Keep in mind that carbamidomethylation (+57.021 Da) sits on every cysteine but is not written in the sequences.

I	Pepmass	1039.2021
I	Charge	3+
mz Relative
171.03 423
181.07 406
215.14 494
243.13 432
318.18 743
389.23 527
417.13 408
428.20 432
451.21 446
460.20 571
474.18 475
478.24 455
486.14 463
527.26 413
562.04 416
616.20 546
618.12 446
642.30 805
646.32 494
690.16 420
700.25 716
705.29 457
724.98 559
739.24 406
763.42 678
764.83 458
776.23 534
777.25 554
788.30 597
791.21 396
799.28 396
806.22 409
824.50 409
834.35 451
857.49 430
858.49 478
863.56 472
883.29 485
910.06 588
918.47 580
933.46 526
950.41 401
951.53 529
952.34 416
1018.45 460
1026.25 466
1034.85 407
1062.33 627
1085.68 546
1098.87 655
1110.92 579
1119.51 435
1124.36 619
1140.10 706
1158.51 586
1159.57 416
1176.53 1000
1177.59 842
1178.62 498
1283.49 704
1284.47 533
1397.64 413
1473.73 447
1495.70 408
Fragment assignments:
- 616.20: y6
- 763.42: y7
- 834.35: y8
- 933.46: y9
- 1119.51: y11
- 1176.53: y12
- 1473.73: y15
- 700.25: y20³⁺
- 171.03: b2
- 318.18: b3
- 417.13: b4
- 806.22: b7
- 1018.45: b9
- 1283.49: b11
- 642.30: b11²⁺
- 1495.70: b13
- 1034.85: b19²⁺
- 1177.59: y12 isotope
- 1284.47: b11 isotope
Proposed sequence: IGFVFQNPDHQLVM(ox)PTVGADVAFGLVAEK - high
Mass error: -0.1 ppm
Intensity explained: 33%
Backbone bonds with an ion: 15 of 28
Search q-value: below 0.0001
Protein match: ABC transporter related (Tery_1228, Q116J5)
Organism: Trichodesmium erythraeum

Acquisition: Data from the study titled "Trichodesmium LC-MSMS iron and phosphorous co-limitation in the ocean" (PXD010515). The sample is from Trichodesmium erythraeum IMS101. Sample conditions: strain: IMS101. Proteins were subjected to digestion with trypsin. Acquisition was done on Orbitrap Fusion. Fragment tolerance: 0.5 m/z.